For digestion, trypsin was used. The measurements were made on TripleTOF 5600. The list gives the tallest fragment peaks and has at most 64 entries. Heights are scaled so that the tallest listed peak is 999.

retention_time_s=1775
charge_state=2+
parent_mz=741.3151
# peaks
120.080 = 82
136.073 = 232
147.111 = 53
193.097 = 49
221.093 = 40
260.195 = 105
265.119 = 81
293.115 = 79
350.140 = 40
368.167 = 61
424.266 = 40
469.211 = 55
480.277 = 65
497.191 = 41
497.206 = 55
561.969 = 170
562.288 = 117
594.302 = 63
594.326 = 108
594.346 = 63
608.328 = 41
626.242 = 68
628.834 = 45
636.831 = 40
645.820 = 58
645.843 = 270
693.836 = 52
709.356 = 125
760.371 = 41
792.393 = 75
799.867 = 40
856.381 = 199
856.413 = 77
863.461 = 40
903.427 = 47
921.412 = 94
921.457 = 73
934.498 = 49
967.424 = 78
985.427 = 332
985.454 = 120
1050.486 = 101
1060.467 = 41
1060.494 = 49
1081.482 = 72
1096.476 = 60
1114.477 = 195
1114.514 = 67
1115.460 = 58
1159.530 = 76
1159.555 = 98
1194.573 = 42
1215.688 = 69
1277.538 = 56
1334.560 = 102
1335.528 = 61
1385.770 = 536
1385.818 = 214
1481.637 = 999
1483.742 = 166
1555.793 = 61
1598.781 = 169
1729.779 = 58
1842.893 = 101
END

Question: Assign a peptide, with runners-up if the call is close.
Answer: FGYEEM(+15.99)DNGYLK (confidence 99%)

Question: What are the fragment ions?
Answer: 1481.64 [prec], 985.43 [y8], 856.38 [y7], 1114.48 [y9], 709.36 [y6], 594.33 [y5], 260.20 [y2], 1334.56 [y11], 120.08 [imm(F)], 967.42 [y8-18], 792.39 [y7-64], 626.24 [b5], 480.28 [y4], 368.17 [b3], 1335.53 [b11], 1096.48 [y9-18], 1277.54 [y10], 497.21 [b4], 469.21 [a4], 147.11 [y1]

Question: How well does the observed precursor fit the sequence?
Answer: By calculation the m/z is 741.3163, which means an error of -1.6 ppm.

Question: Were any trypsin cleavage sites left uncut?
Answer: No.